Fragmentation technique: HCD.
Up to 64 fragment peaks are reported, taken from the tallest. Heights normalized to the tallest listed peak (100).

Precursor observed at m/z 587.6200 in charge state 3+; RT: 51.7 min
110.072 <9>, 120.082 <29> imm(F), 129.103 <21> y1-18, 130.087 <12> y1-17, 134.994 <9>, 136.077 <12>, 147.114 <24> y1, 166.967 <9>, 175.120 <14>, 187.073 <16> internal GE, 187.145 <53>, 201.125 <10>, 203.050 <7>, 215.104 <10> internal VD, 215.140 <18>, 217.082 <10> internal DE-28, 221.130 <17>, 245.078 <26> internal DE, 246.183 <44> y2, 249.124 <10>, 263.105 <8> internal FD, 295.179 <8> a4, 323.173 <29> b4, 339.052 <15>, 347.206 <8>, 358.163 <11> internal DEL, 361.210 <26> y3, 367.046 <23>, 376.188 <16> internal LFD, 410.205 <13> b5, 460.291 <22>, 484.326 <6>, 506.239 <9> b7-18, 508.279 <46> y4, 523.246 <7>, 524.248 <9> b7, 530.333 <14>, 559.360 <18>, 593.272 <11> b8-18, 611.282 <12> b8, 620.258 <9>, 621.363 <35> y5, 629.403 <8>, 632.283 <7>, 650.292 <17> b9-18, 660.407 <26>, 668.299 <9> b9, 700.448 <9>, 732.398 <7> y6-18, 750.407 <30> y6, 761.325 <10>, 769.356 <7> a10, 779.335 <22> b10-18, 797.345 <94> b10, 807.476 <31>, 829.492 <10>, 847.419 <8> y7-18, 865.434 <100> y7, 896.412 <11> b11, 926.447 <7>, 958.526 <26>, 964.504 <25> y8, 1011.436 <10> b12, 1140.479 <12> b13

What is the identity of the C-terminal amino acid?
K = lysine.

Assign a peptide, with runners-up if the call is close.
PGPASGGSGEVDELFDVK (99%)

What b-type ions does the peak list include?
b4, b5, b7, b8, b9, b10, b11, b12 and b13.

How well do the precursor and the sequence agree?
With a calculated m/z of 587.6161, the error comes to +6.6 ppm.